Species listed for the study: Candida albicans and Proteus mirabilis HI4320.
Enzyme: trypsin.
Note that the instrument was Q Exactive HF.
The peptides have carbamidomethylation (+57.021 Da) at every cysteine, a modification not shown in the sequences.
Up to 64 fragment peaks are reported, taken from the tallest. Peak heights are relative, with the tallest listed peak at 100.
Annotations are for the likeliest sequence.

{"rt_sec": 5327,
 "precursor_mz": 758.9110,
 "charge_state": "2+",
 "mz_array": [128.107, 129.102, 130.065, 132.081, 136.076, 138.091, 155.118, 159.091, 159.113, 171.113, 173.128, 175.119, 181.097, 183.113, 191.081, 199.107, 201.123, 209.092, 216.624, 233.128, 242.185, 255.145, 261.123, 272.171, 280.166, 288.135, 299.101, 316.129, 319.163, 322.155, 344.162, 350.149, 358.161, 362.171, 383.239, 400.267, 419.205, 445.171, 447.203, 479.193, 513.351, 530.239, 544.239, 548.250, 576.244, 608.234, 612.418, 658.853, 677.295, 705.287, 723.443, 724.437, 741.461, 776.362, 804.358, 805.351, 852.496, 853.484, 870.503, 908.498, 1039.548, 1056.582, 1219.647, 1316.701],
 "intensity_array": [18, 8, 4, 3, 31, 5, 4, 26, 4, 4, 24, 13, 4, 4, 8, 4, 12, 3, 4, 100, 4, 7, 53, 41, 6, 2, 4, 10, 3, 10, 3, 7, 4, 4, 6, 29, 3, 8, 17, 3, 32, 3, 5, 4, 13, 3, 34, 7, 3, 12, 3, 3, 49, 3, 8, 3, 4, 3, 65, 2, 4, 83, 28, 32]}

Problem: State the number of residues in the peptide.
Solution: Length: 12 residues.

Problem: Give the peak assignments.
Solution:
mz,ion
175.12,y1
272.17,y2
400.27,y3
513.35,y4
612.42,y5
741.46,y6
870.50,y7
1056.58,y8
1219.65,y9
1316.70,y10
658.85,y10++
201.12,b2
776.36,b6
255.15,y2-NH3
383.24,y3-NH3
724.44,y6-NH3
852.50,y7-H2O
853.48,y7-NH3
1039.55,y8-NH3
183.11,b2-H2O
280.17,b3-H2O
173.13,a2
171.11,TP-CO internal
181.10,TP-H2O internal
199.11,TP internal
233.13,PY-CO internal
242.19,IK internal
261.12,PY internal
288.14,WE-CO internal
316.13,WE internal
322.16,YW-CO internal
344.16,TPY-H2O internal
350.15,YW internal
358.16,EEV internal
362.17,TPY internal
445.17,WEE internal
447.20,PYW internal
479.19,YWE internal
544.24,WEEV internal
548.25,TPYW internal
576.24,PYWE internal
608.23,YWEE internal
705.29,PYWEE internal
804.36,PYWEEV internal
136.08,immonium Y
159.09,immonium W

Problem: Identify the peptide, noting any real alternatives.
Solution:
1. VTPYWEEVIKPR | 0.99